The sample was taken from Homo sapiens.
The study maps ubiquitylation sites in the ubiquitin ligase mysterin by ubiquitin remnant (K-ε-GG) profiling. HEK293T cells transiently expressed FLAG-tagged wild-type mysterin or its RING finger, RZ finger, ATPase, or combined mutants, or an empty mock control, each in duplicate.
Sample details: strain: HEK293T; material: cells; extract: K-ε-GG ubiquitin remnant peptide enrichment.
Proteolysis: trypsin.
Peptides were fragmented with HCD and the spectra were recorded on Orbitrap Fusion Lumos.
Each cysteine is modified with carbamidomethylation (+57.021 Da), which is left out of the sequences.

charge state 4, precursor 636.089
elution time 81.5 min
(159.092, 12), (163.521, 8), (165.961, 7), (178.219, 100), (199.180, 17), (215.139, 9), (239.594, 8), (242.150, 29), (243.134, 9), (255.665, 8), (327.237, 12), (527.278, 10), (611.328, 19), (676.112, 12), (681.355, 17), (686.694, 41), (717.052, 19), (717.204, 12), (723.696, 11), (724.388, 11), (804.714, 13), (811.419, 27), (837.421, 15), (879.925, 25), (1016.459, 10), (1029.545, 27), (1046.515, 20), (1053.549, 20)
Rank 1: AGLLEPEVFHLNPAK[GG]SDTITFK
Estimated confidence: 90%
Elemental formula: C116H181N29O35 | Monoisotopic mass: 2540.3275 Da | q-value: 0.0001 | Organism: Homo sapiens
Assigned peaks:
b3	242.150
y8 2+	527.278
y10 2+	611.328
y17 3+	686.694
y6	724.388
y7	811.419
y17 2+	1029.545
y8	1053.549